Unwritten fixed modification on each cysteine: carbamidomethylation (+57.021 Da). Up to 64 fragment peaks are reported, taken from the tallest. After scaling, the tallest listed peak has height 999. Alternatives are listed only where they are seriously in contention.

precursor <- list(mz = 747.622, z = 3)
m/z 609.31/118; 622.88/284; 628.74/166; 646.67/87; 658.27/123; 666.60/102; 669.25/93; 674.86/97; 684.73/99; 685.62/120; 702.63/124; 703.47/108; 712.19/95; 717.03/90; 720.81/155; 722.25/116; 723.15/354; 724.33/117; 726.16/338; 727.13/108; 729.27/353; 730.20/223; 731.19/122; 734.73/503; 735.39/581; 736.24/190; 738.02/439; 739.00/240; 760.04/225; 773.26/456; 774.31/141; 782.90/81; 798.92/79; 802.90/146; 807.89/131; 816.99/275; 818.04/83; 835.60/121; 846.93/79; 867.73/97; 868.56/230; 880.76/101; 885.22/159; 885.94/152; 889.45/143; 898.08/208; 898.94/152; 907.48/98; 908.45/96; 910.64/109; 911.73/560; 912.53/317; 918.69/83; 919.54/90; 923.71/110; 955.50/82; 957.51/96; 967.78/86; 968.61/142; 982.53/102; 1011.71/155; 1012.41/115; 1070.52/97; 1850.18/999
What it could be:
1. DGCLYNGECQDGVDSYTCK [0.90]
Formula: C89H133N25O37S3
Explained intensity: 25%
Bond coverage: 6 of 18
Precursor neutral mass: 2239.844 Da
Peaks accounted for: b5 at 609.31, y5 at 658.27, b12++ at 685.62, b6 at 723.15, b6 isotope at 724.33, b13-H2O++ at 726.16, b13++ at 734.73, y13++ at 760.04, y6 at 773.26, y6 isotope at 774.31, y14++ at 816.99, y15-H2O++ at 889.45, b17++ at 967.78

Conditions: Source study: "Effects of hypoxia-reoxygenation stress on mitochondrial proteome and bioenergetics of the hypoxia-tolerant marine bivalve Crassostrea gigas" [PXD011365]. The sample is from Magallana gigas. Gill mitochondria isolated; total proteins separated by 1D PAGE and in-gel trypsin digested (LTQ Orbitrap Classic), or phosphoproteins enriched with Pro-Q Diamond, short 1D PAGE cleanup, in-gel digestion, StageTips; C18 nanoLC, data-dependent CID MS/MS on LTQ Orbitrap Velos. Conditions of this sample: material: gill mitochondria; extract: phosphoprotein-enriched mitochondrial proteins. Proteins were digested with trypsin. The fragment scans are low resolution (about ±0.5 m/z).